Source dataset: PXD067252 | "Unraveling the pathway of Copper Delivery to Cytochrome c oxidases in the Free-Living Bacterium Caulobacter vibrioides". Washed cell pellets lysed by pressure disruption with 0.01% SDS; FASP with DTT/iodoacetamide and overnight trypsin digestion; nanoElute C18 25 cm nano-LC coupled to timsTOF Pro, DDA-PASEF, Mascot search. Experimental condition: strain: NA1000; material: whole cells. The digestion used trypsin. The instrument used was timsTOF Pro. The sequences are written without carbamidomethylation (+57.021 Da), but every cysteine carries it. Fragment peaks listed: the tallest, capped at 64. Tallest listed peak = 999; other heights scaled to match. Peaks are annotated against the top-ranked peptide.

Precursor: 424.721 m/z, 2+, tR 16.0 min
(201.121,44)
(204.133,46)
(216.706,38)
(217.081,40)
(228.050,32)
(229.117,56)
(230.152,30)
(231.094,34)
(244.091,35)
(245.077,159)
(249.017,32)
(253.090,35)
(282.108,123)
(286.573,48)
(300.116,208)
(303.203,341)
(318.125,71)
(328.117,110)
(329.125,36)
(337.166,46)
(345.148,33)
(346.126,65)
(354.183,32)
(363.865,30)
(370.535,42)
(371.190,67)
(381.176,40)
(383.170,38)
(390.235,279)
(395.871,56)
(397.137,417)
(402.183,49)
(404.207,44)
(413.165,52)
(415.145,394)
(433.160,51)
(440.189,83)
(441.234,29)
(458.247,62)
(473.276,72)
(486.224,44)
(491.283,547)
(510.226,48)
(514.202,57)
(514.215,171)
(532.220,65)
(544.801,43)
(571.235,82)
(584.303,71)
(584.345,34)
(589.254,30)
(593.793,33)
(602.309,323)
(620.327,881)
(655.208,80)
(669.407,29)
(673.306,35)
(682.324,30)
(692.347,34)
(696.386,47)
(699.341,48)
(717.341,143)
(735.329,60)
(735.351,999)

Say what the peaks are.
201.12 → a2
204.13 → y2
217.08 → int(DE-CO)
229.12 → b2
245.08 → int(DE)
303.20 → y3
346.13 → int(DET)
390.24 → y4
433.16 → int(DETS)
473.28 → y5-H2O
491.28 → y5
602.31 → y6-H2O
620.33 → y6
717.34 → y7-H2O
735.35 → y7

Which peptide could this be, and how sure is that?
{"LDETSVGK": "99%"}

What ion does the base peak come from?
Identity of m/z 735.351: y7 - the last 7 residues (DETSVGK), charge 1+.

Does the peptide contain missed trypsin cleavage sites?
None present.

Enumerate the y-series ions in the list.
y2, y3, y4, y5, y6 and y7.